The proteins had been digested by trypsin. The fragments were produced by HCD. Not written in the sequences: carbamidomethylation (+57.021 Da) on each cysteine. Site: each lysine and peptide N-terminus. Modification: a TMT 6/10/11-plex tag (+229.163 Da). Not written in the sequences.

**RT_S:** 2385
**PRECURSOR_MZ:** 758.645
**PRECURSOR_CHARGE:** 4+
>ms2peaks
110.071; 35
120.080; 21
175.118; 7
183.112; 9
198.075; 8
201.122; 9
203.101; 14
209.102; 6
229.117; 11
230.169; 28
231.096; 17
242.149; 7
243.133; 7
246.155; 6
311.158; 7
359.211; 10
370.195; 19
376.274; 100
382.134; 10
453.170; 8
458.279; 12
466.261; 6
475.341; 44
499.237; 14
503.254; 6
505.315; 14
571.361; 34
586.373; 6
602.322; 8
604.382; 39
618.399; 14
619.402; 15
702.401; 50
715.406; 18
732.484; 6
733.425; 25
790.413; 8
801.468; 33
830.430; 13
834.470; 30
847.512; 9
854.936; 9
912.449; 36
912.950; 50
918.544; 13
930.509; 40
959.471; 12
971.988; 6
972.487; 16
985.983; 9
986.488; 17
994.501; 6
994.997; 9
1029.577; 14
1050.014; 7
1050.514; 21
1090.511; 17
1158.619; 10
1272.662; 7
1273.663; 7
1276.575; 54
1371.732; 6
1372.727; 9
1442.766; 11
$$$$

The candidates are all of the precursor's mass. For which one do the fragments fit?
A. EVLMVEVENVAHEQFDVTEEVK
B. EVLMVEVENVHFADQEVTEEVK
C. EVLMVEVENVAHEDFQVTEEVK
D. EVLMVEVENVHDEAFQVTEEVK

The peptide is EVLMVEVENVAHEDFQVTEEVK (C). The matched b and y ions number 19 for A, 16 for B, 21 for C and 18 for D.

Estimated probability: 0.99
Fragment annotation:
376.274,y1
475.341,y2
604.382,y3
733.425,y4
834.470,y5
359.211,b1
458.279,b2
571.361,b3
702.401,b4
801.468,b5
930.509,b6
1029.577,b7
1158.619,b8
1272.662,b9
1371.732,b10
1442.766,b11
790.413,b12++
854.936,b13++
912.449,b14++
985.983,b15++
1050.014,b16++
586.373,y3-H2O
183.112,internal VT-H2O
201.122,internal VT
203.101,internal TE-CO
209.102,internal AH
229.117,internal VE
231.096,internal TE
382.134,internal HED
453.170,internal AHED
110.071,immonium H
120.080,immonium F
230.169,intact tag
912.950,b14++ iso1
986.488,b15++ iso1
1273.663,b9 iso1
1372.727,b10 iso1